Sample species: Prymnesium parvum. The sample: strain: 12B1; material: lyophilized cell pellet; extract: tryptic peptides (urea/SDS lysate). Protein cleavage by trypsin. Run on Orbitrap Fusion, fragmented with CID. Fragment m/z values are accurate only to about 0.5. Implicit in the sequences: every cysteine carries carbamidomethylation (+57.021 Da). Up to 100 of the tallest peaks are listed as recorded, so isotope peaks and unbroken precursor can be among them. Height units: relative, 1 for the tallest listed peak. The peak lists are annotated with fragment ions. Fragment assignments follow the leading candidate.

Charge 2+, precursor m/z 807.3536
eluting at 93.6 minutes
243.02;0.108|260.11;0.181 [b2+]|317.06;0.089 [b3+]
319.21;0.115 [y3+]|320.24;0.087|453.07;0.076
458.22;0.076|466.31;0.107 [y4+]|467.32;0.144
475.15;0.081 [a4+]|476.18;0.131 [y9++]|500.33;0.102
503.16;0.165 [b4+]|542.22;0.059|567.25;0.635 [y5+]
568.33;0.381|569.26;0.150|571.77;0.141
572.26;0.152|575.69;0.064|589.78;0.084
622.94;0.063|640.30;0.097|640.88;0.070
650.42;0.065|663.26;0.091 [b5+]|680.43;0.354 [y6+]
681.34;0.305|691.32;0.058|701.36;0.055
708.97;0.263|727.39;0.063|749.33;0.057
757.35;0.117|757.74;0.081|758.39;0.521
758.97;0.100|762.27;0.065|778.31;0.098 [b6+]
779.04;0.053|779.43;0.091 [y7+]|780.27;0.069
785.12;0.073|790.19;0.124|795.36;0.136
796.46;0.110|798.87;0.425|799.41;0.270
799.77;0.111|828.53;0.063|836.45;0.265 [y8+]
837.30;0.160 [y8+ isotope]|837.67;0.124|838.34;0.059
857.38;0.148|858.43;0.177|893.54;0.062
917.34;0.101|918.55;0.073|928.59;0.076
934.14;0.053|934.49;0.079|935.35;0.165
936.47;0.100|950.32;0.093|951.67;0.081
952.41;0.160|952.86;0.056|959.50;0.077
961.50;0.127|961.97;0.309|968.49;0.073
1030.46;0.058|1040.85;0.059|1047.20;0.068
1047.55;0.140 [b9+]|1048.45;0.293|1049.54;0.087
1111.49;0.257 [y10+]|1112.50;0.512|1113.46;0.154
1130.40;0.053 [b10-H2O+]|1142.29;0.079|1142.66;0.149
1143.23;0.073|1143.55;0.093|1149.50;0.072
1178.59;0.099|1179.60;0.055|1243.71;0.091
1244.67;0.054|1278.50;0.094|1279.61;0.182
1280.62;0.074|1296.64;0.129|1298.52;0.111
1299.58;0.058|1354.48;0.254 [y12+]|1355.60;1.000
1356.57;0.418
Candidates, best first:
- VCGWCDGVITFGDK | 99%
Modifications: only the fixed ones
Calculated monoisotopic mass: 1612.7014 Da
Precursor mass error: -5.4 ppm
Share of listed intensity explained: 22%
Precursor neutral mass: 1612.693 Da
Residues whose order the peaks leave open: V1-C2, G12-K14